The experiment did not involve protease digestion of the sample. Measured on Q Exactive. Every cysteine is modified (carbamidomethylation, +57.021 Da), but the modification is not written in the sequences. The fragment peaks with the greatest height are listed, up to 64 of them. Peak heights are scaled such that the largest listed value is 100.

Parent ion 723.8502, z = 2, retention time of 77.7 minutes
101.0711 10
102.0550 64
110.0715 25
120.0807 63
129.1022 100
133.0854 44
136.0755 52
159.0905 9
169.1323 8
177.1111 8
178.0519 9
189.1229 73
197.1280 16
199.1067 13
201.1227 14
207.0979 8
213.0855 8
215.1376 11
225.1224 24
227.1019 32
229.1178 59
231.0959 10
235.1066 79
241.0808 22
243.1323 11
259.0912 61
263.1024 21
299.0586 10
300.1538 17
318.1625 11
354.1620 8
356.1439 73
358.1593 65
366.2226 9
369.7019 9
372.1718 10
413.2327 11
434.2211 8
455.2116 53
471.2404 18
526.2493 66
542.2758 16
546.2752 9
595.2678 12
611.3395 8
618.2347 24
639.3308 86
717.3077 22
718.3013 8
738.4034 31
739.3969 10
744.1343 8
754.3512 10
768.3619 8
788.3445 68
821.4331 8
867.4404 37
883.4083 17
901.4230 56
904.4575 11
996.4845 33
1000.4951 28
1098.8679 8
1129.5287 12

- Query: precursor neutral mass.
  1445.686 Da, where the mass equals 2 times (m/z − 1.00728).

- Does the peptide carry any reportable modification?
  Negative.

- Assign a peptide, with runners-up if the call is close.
  DFPEEVAIVEELG
ID confidence: very likely

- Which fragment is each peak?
  y2 +LG: 189.1229
y3 +E: 318.1625
y5 +VE: 546.2752
b2 +DF: 263.1024
b5 +PEE: 618.2347
b6 +V: 717.3077
b7 +A: 788.3445
b8 +I: 901.4230
b9 +V: 1000.4951
b10 +E: 1129.5287
y3-H2O: 300.1538
b8-H2O: 883.4083
a2: 235.1066
int PEE: 356.1439
int EEV: 358.1593
int PEEV: 455.2116
int IVEE: 471.2404
int PEEVA: 526.2493
int PEEVAI: 639.3308
imm(E): 102.0550
imm(F): 120.0807

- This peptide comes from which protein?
  Pro-glucagon (GCG, P01275), residues 131 to 143.

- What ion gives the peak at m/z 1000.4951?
  m/z 1000.4951 is due to b9, that is, the first 9 residues (DFPEEVAIV), charge 1+.

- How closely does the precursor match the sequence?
  By calculation the m/z is 723.8536, which means an error of -4.7 ppm.